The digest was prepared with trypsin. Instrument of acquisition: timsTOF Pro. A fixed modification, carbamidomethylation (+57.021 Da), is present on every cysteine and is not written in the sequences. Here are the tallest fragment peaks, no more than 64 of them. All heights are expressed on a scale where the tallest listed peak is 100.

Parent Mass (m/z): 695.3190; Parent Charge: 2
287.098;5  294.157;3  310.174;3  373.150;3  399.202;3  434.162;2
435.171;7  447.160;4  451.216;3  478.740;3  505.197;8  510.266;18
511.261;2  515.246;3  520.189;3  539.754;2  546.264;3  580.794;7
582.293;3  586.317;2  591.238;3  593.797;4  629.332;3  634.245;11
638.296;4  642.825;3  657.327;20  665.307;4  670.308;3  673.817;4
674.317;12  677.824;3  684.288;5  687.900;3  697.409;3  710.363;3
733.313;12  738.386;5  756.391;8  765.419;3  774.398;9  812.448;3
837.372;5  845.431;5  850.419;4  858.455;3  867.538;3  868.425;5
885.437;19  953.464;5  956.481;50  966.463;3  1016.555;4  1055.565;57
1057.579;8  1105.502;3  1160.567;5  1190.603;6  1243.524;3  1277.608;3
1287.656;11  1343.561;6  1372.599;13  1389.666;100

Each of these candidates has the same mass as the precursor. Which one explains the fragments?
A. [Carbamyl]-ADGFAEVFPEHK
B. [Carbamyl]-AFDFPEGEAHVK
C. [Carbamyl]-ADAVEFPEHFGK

A
A count of matched b and y ions gives 15 for A, 2 for B and 4 for C.

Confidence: probable, 85%
Marked peaks: b3 at 287.098 | b4 at 434.162 | y8^2 at 478.740 | b5 at 505.197 | y4 at 510.266 | y10^2 at 580.794 | b6 at 634.245 | y11^2 at 638.296 | y5 at 657.327 | b7 at 733.313 | y6-H2O at 738.386 | y6 at 756.391 | y7-NH3 at 868.425 | y7 at 885.437 | y8 at 956.481 | y10 at 1160.567 | b11 at 1243.524